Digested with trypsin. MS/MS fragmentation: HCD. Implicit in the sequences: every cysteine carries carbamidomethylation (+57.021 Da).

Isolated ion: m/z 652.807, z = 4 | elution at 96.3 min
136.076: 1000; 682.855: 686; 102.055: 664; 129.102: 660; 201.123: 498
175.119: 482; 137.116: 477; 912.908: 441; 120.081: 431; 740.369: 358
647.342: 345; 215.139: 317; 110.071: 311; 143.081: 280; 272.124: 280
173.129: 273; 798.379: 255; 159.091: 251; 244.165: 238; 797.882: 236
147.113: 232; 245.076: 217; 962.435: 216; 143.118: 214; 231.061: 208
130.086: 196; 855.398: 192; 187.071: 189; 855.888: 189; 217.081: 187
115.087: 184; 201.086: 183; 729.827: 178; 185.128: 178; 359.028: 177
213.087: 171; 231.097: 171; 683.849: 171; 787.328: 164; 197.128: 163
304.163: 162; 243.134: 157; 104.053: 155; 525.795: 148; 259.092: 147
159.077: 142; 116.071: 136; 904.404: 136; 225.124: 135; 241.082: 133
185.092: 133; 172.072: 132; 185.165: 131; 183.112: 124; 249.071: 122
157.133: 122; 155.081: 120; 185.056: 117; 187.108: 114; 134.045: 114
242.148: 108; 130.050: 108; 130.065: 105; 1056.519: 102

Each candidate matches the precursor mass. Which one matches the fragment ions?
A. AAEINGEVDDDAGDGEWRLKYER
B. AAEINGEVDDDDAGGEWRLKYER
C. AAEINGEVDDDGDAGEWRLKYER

B = AAEINGEVDDDDAGGEWRLKYER.

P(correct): 99%
Labelled peaks: 102.055 Imm-E | 115.087 a2 | 136.076 Imm-Y | 143.081 b2 | 159.091 Imm-W | 175.119 y1 | 272.124 b3 | 304.163 y2 | 525.795 y7++ | 647.342 y10++ | 682.855 y11++ | 740.369 y12++ | 797.882 y13++ | 798.379 y13++ 13C | 855.398 y14++ | 904.404 y15-NH3++ | 912.908 y15++ | 962.435 y16++